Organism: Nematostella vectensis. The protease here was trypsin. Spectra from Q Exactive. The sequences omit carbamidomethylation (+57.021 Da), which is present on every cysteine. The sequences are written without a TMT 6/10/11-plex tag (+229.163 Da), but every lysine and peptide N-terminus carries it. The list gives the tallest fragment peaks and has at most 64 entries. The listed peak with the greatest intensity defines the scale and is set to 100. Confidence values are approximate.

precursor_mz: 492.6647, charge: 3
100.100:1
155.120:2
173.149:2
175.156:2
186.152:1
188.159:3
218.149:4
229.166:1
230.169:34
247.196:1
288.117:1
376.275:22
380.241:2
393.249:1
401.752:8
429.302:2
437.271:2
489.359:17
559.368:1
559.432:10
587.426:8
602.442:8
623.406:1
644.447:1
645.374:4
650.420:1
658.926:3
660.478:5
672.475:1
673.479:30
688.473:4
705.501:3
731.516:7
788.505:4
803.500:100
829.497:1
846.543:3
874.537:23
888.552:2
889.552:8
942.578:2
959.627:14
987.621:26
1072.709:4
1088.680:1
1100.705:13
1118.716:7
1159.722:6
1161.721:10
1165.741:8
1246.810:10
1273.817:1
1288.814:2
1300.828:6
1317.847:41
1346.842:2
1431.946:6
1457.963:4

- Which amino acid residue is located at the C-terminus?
  Lysine (K)

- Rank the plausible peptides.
  KTDALLK
Confidence: high, 99%

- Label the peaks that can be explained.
  230.17 cleaved tag, 288.12 int. TDA, 376.28 y1, 393.25 b3-H2O(2+), 489.36 y2, 559.43 a1, 587.43 b1, 602.44 y3, 660.48 a2, 673.48 y4, 688.47 b2, 788.51 y5, 803.50 b3, 846.54 a4, 874.54 b4, 889.55 y6, 959.63 a5, 987.62 b5, 1072.71 a6, 1100.71 b6

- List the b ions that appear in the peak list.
  b1, b2, b3, b4, b5 and b6.

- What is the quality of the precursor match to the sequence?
  The theoretical value, m/z 492.6637, yields a relative error of +2.1 ppm.

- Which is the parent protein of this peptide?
  Uncharacterized protein (NEMVEDRAFT_v1g240796, A7RUK0), residues 365 to 371 (not unique: other genes encoding it, 1).

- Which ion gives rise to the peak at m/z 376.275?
  The identity of the m/z 376.275 peak is y1: the last residue (K), charge 1+.